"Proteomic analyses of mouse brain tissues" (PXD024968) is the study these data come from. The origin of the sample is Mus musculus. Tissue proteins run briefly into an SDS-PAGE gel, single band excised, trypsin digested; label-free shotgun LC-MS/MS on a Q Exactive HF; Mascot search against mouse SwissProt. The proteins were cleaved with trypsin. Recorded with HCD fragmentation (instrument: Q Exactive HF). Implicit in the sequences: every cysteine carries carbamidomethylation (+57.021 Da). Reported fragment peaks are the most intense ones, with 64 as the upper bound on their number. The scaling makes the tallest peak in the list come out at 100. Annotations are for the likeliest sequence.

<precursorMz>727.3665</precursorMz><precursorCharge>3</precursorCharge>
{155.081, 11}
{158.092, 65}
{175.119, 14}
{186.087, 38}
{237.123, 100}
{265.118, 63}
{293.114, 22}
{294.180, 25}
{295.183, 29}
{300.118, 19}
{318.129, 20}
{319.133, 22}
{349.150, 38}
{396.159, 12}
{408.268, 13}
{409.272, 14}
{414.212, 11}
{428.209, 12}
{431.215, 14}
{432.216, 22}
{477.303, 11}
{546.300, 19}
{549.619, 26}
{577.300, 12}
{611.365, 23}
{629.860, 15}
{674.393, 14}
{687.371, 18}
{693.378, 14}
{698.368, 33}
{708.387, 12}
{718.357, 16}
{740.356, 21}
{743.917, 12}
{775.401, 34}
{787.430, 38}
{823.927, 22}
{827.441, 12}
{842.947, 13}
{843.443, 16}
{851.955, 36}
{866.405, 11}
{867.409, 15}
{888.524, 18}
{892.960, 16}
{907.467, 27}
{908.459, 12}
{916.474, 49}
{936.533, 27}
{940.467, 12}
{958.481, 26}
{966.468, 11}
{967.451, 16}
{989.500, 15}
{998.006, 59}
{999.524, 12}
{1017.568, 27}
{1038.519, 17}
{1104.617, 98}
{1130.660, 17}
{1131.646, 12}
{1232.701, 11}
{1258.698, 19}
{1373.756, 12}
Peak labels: 158.092 -> a2; 998.006 -> y16(2+); 916.474 -> y15(2+); 349.150 -> b3; 186.087 -> b2; 787.430 -> y13(2+); 851.955 -> y14(2+); 907.467 -> y15-H2O(2+); 1017.568 -> y8; 1258.698 -> y10; 546.300 -> y4; 687.371 -> y11(2+); 888.524 -> y7; 1130.660 -> y9; 843.443 -> y14-NH3(2+); 989.500 -> y16-NH3(2+); 629.860 -> y10(2+); 674.393 -> y5; 842.947 -> y14-H2O(2+); 1373.756 -> y11; 743.917 -> y12(2+)
Candidate: NAYEESLDQLETLKRENK
Conf.: 99%
PTMs: none | Chemical formula: C92H150N26O35 | Precursor error: +0.9 ppm | Intensity explained: 37% | Cleavages seen: 12 of 17 | Precursor neutral mass: 2179.078 Da